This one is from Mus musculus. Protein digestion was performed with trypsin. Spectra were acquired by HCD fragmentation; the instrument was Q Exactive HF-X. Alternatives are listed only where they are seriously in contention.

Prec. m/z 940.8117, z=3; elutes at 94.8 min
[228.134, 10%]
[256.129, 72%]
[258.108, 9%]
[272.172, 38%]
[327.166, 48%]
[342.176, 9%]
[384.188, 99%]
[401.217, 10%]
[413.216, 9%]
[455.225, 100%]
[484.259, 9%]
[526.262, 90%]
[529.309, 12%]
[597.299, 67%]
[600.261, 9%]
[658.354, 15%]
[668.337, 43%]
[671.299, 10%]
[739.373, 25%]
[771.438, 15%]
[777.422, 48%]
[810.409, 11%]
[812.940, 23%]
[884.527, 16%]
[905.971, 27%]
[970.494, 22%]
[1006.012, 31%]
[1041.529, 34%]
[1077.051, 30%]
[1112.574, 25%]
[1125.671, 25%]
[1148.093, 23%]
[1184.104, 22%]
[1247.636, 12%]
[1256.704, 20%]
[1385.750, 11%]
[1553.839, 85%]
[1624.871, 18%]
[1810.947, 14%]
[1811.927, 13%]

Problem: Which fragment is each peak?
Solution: a3 at 228.134, b3 at 256.129, AEG internal at 258.108, y2 at 272.172, b4 at 327.166, b5 at 384.188, y3 at 401.217, b6 at 455.225, b7 at 526.262, y4 at 529.309, b8 at 597.299, y5 at 658.354, b9 at 668.337, b10 at 739.373, y6 at 771.438, y14^2 at 777.422, b11 at 810.409, y15^2 at 812.940, y7 at 884.527, y17^2 at 905.971, y18^2 at 970.494, y19^2 at 1006.012, y20^2 at 1041.529, y21^2 at 1077.051, y22^2 at 1112.574, y10 at 1125.671, y23^2 at 1148.093, y26^2 at 1247.636, y11 at 1256.704, y12 at 1385.750, y14 at 1553.839, y15 at 1624.871, y17 at 1810.947

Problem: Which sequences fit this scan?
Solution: (+42.01)-AAAAGAAAAAAAEGEAPAEMGALLLEKEPR 99%

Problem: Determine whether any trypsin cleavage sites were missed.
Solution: 1 missed: after K27.

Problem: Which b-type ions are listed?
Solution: b3, b4, b5, b6, b7, b8, b9, b10 and b11.

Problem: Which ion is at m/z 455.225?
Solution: The ion observed at m/z 455.225 is b6. It represents the first 6 residues (AAAAGA), charge 1+.